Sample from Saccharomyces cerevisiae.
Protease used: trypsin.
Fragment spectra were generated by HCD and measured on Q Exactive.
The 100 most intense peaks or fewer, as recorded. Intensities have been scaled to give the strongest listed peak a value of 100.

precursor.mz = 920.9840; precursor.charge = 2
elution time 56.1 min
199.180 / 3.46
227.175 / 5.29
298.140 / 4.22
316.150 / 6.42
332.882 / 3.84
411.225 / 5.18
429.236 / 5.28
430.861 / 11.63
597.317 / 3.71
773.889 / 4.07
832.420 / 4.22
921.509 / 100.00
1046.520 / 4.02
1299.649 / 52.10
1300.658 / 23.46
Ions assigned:
832.420,y7
1046.520,y9
1299.649,y12
227.175,b2
429.236,b4
411.225,b4-H2O
199.180,a2
298.140,int(IDS-H2O)
316.150,int(IDS)
1300.658,y12 iso1
Top candidate: LIDSLPGVDVSAEEQLR 90%
Modified residues: none | Chemical formula: C79H133N21O29 | Monoisotopic mass: 1839.9578 Da | Mass error: -2.4 ppm | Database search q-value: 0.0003 | Organism: Saccharomyces cerevisiae | Precursor neutral mass: 1839.953 Da